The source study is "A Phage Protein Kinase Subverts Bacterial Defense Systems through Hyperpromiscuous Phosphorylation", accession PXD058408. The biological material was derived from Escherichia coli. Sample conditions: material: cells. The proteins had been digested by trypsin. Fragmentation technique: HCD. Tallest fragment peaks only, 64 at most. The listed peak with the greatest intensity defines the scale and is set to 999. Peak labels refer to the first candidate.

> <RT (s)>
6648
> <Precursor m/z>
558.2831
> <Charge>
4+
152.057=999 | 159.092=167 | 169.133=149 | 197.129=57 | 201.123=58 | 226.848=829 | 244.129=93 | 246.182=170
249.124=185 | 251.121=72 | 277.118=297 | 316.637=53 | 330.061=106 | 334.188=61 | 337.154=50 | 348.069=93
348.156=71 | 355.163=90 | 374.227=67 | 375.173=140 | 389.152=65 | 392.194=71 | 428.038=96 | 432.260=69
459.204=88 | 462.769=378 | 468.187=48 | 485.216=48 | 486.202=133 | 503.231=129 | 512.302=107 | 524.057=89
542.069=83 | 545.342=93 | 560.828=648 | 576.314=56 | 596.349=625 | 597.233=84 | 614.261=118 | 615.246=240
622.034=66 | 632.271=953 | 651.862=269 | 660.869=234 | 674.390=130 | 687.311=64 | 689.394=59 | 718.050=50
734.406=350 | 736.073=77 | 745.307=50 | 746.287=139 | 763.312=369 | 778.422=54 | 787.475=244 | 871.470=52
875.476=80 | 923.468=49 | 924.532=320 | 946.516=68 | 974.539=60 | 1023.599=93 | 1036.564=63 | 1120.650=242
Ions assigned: {"159.092": "imm. W", "169.133": "internal PV-CO", "197.129": "internal PV", "244.129": "b2", "246.182": "y2", "249.124": "internal FE-CO", "277.118": "internal FE", "316.637": "b5++", "334.188": "internal PVH", "348.156": "internal FEA", "374.227": "y9+++", "375.173": "b3", "389.152": "internal MQE", "432.260": "y3", "462.769": "y7++", "485.216": "b4-H2O", "486.202": "b4-NH3", "503.231": "b4", "512.302": "y8++", "545.342": "y4", "560.828": "y9++", "576.314": "internal PVHLE", "596.349": "y10++", "614.261": "b5-H2O", "615.246": "b5-NH3", "632.271": "b5", "651.862": "y11-H2O++", "660.869": "y11++", "674.390": "y5", "689.394": "internal PVHLEL", "734.406": "y12++", "745.307": "b6-H2O", "746.287": "b6-NH3", "763.312": "b6", "787.475": "y6", "924.532": "y7", "1023.599": "y8", "1120.650": "y9"}
Interpretation: KDMQEMFEAPVHLELWVK
P(correct): 99%
Also possible: n/a
Modifications: none | Formula: C102H156N24O28S2 | Monoisotopic mass: 2229.0962 Da | Mass error: +3.2 ppm | Explained intensity: 68% | Protein: GTPase Era (era, P58070)